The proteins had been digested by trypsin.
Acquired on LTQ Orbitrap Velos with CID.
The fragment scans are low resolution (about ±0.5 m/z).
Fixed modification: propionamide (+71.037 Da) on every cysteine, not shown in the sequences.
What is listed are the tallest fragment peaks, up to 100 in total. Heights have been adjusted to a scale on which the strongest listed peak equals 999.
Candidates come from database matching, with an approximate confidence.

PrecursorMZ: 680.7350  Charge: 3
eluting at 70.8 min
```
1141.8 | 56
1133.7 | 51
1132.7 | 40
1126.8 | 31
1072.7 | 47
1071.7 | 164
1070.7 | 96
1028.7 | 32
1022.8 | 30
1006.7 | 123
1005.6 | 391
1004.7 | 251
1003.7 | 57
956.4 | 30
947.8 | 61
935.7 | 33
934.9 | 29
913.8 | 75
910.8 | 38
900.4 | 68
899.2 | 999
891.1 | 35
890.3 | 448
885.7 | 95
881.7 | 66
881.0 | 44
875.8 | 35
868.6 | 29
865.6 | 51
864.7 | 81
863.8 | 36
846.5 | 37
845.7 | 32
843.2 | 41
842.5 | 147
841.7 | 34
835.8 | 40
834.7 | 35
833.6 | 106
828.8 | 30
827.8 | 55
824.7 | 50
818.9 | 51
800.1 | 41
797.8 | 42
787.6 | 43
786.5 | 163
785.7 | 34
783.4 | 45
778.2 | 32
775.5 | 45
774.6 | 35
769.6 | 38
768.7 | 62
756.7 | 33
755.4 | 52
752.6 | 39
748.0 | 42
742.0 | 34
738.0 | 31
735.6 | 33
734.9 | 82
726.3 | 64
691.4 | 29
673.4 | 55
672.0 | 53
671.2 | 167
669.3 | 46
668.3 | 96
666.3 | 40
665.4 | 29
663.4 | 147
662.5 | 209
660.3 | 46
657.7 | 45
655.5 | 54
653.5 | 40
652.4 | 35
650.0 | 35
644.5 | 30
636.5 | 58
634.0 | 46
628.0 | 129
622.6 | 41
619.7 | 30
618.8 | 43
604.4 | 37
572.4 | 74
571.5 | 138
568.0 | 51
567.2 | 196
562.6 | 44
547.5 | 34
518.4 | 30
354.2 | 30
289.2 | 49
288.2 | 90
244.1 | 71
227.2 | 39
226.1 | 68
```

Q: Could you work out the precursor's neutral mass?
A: 2039.183 Da = 3 × (m/z − 1.00728).

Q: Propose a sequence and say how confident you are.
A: KIESSILEQLIITNTIPK, near certain, 99%

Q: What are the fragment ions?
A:
244.1 → y2
571.5 → b10 2+
628.0 → b11 2+
673.4 → y6
734.9 → b13 2+
786.5 → y7
787.6 → y7 M+1
833.6 → b15-H2O 2+
842.5 → b15 2+
890.3 → b16-H2O 2+
899.2 → b16 2+
1028.7 → b9

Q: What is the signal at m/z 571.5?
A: The ion observed at m/z 571.5 is b10 2+. It represents the first 10 residues (KIESSILEQL), charge 2+.

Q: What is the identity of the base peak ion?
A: m/z 899.2 corresponds to b16 2+, i.e. the first 16 residues (KIESSILEQLIITNTI), charge 2+.

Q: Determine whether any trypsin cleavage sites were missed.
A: missed=1; after K1.